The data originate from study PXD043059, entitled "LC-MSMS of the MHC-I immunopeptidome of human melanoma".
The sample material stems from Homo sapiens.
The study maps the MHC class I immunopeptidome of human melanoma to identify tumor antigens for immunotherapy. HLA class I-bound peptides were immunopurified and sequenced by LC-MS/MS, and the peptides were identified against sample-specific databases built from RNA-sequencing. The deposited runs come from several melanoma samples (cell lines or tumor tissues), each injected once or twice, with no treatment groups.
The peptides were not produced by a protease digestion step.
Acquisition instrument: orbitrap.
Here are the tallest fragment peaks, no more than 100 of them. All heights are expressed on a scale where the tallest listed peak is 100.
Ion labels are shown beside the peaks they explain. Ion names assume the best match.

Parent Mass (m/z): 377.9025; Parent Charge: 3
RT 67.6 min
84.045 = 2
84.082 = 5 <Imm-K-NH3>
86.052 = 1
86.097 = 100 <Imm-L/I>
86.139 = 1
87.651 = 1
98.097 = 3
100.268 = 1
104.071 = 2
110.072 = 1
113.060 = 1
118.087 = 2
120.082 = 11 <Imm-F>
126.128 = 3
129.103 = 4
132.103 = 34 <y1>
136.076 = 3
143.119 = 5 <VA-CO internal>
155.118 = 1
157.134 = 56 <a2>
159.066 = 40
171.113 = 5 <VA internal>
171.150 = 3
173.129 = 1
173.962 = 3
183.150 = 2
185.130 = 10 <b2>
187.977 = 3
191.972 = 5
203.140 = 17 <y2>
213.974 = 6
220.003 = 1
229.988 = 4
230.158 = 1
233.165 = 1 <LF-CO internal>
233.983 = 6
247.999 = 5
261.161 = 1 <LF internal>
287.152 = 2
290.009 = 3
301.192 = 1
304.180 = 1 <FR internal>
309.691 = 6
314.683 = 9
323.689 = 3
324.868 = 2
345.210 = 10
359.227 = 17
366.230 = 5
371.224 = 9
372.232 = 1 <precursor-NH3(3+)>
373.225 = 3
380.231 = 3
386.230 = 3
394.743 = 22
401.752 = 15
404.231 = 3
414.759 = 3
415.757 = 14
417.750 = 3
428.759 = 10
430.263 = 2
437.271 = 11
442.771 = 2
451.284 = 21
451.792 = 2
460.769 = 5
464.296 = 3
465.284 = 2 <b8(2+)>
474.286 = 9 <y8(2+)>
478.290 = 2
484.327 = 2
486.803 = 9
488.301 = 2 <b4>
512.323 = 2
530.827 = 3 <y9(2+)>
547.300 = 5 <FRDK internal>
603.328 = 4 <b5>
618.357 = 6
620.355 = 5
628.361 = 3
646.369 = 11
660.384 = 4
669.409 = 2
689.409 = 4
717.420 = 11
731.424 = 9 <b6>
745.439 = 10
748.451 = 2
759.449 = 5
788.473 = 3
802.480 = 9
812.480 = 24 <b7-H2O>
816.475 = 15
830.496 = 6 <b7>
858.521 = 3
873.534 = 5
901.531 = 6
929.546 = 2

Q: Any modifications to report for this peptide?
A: Nope.

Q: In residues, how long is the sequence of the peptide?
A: Residue count: 10.

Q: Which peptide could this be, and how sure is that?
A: ALFRDKVVAL
Confidence: firm

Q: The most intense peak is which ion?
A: The ion Imm-L/I accounts for m/z 86.097: the immonium ion of leucine or isoleucine.

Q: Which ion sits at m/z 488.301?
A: m/z: 488.301 | Ion: b4 | Description: the first 4 residues (ALFR), charge 1+